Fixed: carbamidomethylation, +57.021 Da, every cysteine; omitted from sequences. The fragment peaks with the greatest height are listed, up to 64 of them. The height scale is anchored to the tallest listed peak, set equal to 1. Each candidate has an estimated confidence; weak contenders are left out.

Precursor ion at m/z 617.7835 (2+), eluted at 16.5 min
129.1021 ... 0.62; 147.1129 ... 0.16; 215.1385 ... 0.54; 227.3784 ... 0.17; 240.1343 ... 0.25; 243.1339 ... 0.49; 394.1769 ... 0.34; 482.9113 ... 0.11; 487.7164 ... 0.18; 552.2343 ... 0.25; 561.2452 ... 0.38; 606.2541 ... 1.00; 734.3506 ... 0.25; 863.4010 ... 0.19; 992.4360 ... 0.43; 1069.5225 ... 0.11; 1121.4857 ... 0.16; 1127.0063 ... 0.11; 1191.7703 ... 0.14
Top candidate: IEEEKPDCSK [high, 99%]
Modified residues: only the fixed ones; Elemental formula: C50H83N13O21S; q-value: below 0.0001; Protein: Cysteine-rich motor neuron 1 protein (CRIM1, Q9NZV1); Protein positions: 167-176; Taxon: Homo sapiens
Ions assigned: y1-H2O+ 129.1021, y1+ 147.1129, a2+ 215.1385, b2+ 243.1339, y3+ 394.1769, y8-H2O++ 487.7164, y9-H2O++ 552.2343, y9++ 561.2452, y5+ 606.2541, y6+ 734.3506, y7+ 863.4010, y8+ 992.4360, y9+ 1121.4857

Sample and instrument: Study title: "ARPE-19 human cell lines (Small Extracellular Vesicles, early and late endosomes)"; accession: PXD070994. Material from Homo sapiens was analysed. Sample details: strain: ARPE-19; material: late endosomes; genotype: wild type. Proteolysis: trypsin. Instrument of acquisition: Q Exactive HF.